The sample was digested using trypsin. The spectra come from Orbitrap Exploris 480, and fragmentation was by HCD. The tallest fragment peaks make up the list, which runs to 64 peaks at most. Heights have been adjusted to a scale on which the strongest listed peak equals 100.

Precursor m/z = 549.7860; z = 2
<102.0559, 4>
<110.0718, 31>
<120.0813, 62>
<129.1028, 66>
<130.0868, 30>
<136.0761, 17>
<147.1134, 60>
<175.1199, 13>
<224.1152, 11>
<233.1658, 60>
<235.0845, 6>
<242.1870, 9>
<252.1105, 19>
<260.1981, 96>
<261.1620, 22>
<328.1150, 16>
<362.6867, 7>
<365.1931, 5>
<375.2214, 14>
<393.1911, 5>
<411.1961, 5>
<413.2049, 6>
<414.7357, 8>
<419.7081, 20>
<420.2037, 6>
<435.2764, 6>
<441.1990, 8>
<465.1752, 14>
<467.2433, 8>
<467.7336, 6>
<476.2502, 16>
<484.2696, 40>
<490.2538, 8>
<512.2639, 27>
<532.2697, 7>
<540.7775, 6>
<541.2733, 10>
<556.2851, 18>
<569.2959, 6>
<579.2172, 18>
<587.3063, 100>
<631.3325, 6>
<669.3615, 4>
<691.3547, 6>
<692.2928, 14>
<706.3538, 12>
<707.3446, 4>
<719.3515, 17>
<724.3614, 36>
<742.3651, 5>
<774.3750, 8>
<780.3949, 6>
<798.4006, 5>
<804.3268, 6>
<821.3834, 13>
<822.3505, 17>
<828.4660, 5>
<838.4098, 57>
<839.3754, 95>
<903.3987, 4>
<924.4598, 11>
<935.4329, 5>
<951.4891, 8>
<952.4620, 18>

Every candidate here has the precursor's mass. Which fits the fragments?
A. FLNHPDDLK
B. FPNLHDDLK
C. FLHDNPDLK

FLNHPDDLK, option A. Matched ions (b and y): 15 for A, 8 for B and 10 for C.

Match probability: 99%
Interpreted peaks: y5+ 587.3063; y2+ 260.1981; b7+ 839.3754; y1-H2O+ 129.1028; imm. F 120.0813; y1+ 147.1134; a2+ 233.1658; y7+ 838.4098; a4+ 484.2696; y6+ 724.3614; imm. H 110.0718; y1-NH3+ 130.0868; b4+ 512.2639; b2+ 261.1620; y7++ 419.7081; internal-NH 252.1105; b8+ 952.4620; b7-NH3+ 822.3505; y8++ 476.2502; internal-PDD 328.1150; internal-HPDD 465.1752; y3+ 375.2214; y7-NH3+ 821.3834; y6-H2O+ 706.3538; internal-NH-CO 224.1152; a8+ 924.4598; precursor-NH3++ 541.2733; y2-H2O+ 242.1870; y8-H2O++ 467.2433; y8+ 951.4891; internal-PDDL 441.1990; y4+ 490.2538; y6++ 362.6867; precursor-H2O++ 540.7775; y5-H2O+ 569.2959; internal-LNH 365.1931; b8-NH3+ 935.4329; y7-NH3++ 411.1961; y6-NH3+ 707.3446